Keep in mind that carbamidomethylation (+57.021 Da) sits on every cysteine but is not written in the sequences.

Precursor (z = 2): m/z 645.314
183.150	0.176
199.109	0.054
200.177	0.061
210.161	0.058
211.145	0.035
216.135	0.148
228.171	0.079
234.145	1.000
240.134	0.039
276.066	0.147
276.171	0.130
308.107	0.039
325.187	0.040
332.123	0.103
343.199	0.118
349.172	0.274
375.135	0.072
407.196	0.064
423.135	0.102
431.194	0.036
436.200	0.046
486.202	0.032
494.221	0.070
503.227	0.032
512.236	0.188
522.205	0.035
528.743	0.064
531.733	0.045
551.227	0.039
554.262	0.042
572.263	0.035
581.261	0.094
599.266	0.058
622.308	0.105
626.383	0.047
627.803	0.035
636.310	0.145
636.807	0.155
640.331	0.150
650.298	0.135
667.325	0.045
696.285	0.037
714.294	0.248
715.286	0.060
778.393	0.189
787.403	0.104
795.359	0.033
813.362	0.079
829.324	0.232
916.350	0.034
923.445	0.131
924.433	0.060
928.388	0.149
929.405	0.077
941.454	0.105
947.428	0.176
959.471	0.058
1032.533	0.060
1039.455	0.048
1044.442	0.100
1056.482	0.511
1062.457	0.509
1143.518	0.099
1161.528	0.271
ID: KVDCFKYN(+0.98)SK
Confidence: 99%
Modifications: deamidation on N8
Elemental formula: C57H88N14O18S
Monoisotopic mass: 1288.6122 Da
Explained intensity: 77%
Backbone bonds with an ion: 9 of 9
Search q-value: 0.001
Precursor neutral mass: 1288.613 Da
Assigned peaks:
183.150	0.176 ?
199.109	0.054 ?
200.177	0.061 a_2
210.161	0.058 b_2-H2O
211.145	0.035 b_2-NH3
216.135	0.148 y_2-H2O
228.171	0.079 b_2
234.145	1.000 y_2
240.134	0.039 ?
276.066	0.147 internal-DC
276.171	0.130 internal-FK
308.107	0.039 internal-CF
325.187	0.040 b_3-H2O
332.123	0.103 ?
343.199	0.118 b_3
349.172	0.274 y_3
375.135	0.072 internal-VDC
407.196	0.064 internal-KYN(+0.98)
423.135	0.102 internal-DCF
431.194	0.036 ?
436.200	0.046 internal-CFK
486.202	0.032 b_4-NH3
494.221	0.070 y_4-H2O
503.227	0.032 b_4
512.236	0.188 y_4
522.205	0.035 internal-VDCF
528.743	0.064 b_8^2
531.733	0.045 y_8^2
551.227	0.039 internal-DCFK
554.262	0.042 internal-FKYN(+0.98)
572.263	0.035 b_9^2
581.261	0.094 ?
599.266	0.058 internal-CFKY
622.308	0.105 ?
626.383	0.047 ?
627.803	0.035 ?
636.310	0.145 prec-H2O^2
636.807	0.155 prec-NH3^2
640.331	0.150 y_5
650.298	0.135 b_5
667.325	0.045 ?
696.285	0.037 ?
714.294	0.248 ?
715.286	0.060 ?
778.393	0.189 b_6
787.403	0.104 y_6
795.359	0.033 ?
813.362	0.079 ?
829.324	0.232 ?
916.350	0.034 ?
923.445	0.131 b_7-H2O
924.433	0.060 b_7-NH3
928.388	0.149 ?
929.405	0.077 ?
941.454	0.105 b_7
947.428	0.176 y_7
959.471	0.058 ?
1032.533	0.060 ?
1039.455	0.048 b_8-NH3
1044.442	0.100 y_8-H2O
1056.482	0.511 b_8
1062.457	0.509 y_8
1143.518	0.099 b_9
1161.528	0.271 y_9

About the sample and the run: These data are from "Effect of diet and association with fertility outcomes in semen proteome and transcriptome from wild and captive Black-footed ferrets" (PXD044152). Sampled organism(s): Mustela nigripes. Conditions of this sample: material: semen (pooled by diet group); method: C18 nanoLC 60 min, Orbitrap Exploris 480, data-dependent acquisition. Digestion protease: trypsin.